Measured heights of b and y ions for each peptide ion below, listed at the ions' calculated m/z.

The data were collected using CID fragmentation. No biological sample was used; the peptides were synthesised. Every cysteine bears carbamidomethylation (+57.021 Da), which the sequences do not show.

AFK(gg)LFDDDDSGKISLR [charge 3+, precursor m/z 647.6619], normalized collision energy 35
    375.235/400 y3
    380.737/700 y7++
    418.719/200 b6++
    438.251/800 y8++
    461.251/2700 b3
    488.319/600 y4
    495.764/700 y9++
    553.278/1000 y10++
    574.335/1200 b4
    610.791/1300 y11++
    673.436/100 y6
    684.326/3701 y12++
    721.403/400 b5
    740.868/9999 y13++
    760.468/300 y7
    836.430/200 b6
    861.936/3899 y14++
    875.495/100 y8
    951.457/100 b7
    1066.484/200 b8
    1181.511/100 b9

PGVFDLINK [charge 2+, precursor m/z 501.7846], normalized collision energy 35
    147.113/200 y1
    155.081/2300 b2
    244.166/1000 y4++
    254.150/2800 b3
    261.156/2199 y2
    301.679/200 y5++
    374.240/1500 y3
    375.213/300 y6++
    401.218/1200 b4
    424.747/600 y7++
    453.258/300 y8++
    487.324/7597 y4
    516.245/4699 b5
    602.351/6098 y5
    629.329/1400 b6
    742.413/1899 b7
    749.419/9999 y6
    848.488/3798 y7
    856.456/800 b8
    905.509/5000 y8

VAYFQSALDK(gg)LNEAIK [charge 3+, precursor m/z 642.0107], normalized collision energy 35
    260.197/100 y2
    331.234/200 y3
    334.176/400 b3
    460.277/200 y4
    465.274/400 y7++
    481.245/200 b4
    522.788/700 y8++
    574.320/600 y5
    579.330/900 y9++
    609.303/400 b5
    614.848/500 y10++
    619.314/200 b10++
    658.364/1200 y11++
    687.404/400 y6
    722.394/1700 y12++
    732.878/100 b12++
    767.372/200 b7
    795.928/4699 y13++
    797.399/1700 b13++
    832.918/300 b14++
    877.460/9999 y14++
    880.456/400 b8
    889.460/300 b15++
    912.978/1800 y15++
    929.541/200 y7
    995.483/200 b9
    1044.568/100 y8

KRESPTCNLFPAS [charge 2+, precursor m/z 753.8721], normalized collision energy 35
    274.140/2400 y3
    285.203/100 b2
    414.246/200 b3
    421.208/1000 y4
    501.278/200 b4
    534.292/100 y5
    543.772/300 b9++
    617.306/3501 b10++
    648.335/500 y6
    665.832/1300 b11++
    689.825/200 y12++
    699.378/200 b6
    701.351/5000 b12++
    859.409/200 b7
    973.452/400 b8
    1006.466/300 y9
    1086.536/1999 b9
    1093.498/100 y10
    1233.604/9999 b10
    1378.642/200 y12

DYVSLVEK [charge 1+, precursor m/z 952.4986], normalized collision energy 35
    276.155/400 y2
    279.098/1999 b2
    375.224/4099 y3
    378.166/2199 b3
    465.198/1800 b4
    488.308/2400 y4
    575.340/7201 y5
    578.282/6098 b5
    674.408/2600 y6
    677.350/3401 b6
    806.393/2199 b7
    837.472/9999 y7

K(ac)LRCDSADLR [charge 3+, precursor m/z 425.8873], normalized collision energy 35
    142.602/100 b2++
    175.119/700 y1
    220.653/300 b3++
    237.637/200 y4++
    281.153/200 y5++
    284.197/800 b2
    288.203/9198 y2
    300.668/300 b4++
    338.667/200 y6++
    358.181/3501 b5++
    401.697/4799 b6++
    403.230/3200 y3
    418.682/1300 y7++
    437.216/500 b7++
    440.298/600 b3
    474.267/2800 y4
    494.729/9999 b8++
    496.733/3899 y8++
    551.271/1200 b9++
    553.275/1200 y9++
    561.299/1500 y5
    600.329/400 b4
    676.326/400 y6
    715.356/800 b5
    802.388/400 b6

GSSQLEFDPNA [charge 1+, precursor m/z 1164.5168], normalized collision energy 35
    416.178/200 y4
    473.235/500 b5
    563.246/400 y5
    602.278/1100 b6
    692.289/500 y6
    749.346/2099 b7
    805.373/800 y7
    864.373/9999 b8
    933.431/300 y8
    961.426/300 b9
    1020.463/300 y9
    1075.469/2199 b10